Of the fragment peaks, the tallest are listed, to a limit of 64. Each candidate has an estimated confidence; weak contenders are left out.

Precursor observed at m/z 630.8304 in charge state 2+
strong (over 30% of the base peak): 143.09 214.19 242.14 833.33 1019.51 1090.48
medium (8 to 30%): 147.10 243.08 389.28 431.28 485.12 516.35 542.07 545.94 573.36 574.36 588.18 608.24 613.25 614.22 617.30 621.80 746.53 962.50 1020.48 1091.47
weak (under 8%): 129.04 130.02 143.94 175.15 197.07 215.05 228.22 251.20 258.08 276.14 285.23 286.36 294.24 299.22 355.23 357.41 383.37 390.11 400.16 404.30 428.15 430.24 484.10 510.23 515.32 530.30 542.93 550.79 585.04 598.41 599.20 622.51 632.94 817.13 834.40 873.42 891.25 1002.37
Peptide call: (+57.02)-LAGESESNLRK
Chance of being right: 80%
Alternatives: other, 20%
Interpreted peaks: 129.04 = y1-18, 143.09 = a1, 147.10 = y1, 214.19 = a2, 242.14 = b2, 285.23 = y2-18, 299.22 = b3, 400.16 = a4, 428.15 = b4, 510.23 = y9^2, 515.32 = b5, 530.30 = y4, 545.94 = y10^2, 599.20 = y5-18, 617.30 = y5, 621.80 = precursor-18^2, 746.53 = y6, 833.33 = y7, 834.40 = y7 M+1, 962.50 = y8, 1019.51 = y9, 1020.48 = y9 M+1, 1090.48 = y10, 1091.47 = y10 M+1

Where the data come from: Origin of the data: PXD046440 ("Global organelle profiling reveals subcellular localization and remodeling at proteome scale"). Organisms in this study: Homo sapiens and Human coronavirus OC43. Protease: trypsin. Run on Orbitrap Fusion Lumos, fragmented with HCD. Low-resolution MS/MS; allow 0.5 m/z on fragment masses.